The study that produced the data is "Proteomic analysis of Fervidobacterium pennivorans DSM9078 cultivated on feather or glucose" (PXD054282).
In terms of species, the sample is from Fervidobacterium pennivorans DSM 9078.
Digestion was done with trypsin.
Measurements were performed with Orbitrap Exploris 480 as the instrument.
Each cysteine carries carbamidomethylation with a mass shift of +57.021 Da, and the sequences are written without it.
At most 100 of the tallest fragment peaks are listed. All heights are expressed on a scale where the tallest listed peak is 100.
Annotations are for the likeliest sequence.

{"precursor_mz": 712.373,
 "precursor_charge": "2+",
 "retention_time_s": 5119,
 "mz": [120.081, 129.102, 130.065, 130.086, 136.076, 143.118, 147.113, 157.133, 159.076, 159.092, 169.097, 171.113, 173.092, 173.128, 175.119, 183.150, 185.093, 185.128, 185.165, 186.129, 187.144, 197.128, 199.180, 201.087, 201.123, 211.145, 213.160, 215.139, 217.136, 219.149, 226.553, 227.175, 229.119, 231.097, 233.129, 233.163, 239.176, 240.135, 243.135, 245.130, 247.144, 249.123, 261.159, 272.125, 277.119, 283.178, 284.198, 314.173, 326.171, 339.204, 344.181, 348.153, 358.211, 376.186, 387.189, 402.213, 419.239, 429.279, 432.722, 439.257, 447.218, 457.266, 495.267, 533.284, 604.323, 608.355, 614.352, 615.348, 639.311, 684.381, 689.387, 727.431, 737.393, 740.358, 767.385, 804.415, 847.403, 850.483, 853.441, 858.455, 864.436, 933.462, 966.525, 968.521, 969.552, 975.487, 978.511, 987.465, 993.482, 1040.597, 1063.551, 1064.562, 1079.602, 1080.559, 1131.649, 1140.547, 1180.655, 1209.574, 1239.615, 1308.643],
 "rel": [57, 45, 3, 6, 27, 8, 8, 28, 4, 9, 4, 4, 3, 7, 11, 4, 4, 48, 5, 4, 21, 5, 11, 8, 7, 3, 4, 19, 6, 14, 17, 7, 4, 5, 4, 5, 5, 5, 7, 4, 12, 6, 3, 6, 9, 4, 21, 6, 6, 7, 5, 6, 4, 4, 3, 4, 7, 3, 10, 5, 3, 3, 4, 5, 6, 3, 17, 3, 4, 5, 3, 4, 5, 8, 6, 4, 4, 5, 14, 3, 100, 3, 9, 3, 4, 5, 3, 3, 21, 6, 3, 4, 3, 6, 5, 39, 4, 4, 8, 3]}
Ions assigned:
175.119: y_1
419.239: y_3
533.284: y_4
604.323: y_5
767.385: y_6
864.436: y_7
432.722: y_7++
993.482: y_8
1140.547: y_9
1239.615: y_10
185.128: b_2
284.198: b_3
402.213: y_3-NH3
847.403: y_7-NH3
157.133: a_2
185.165: internal LV-CO
213.160: internal LV
219.149: internal VF-CO
245.130: internal PF
247.144: internal VF
249.123: internal FE-CO
277.119: internal FE
376.186: internal VFE
120.081: immonium F
136.076: immonium Y
186.129: b_2 13C
Plausible peptides: {"ALVFEPYANPFR": 0.99}
Modified residues: none
Monoisotopic mass: 1422.7296 Da
Share of listed intensity explained: 51%
Cleavages seen: 9 of 11
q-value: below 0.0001
From protein: phosphoenolpyruvate carboxykinase (ATP) (Ferpe_1804, H9UEB4)
Residues: 412-423
Organism: Fervidobacterium pennivorans
Measured neutral mass: 1422.731 Da
Specificity: one end was not made by the enzyme
Stretches of unproven order: A1-L2, P10-F11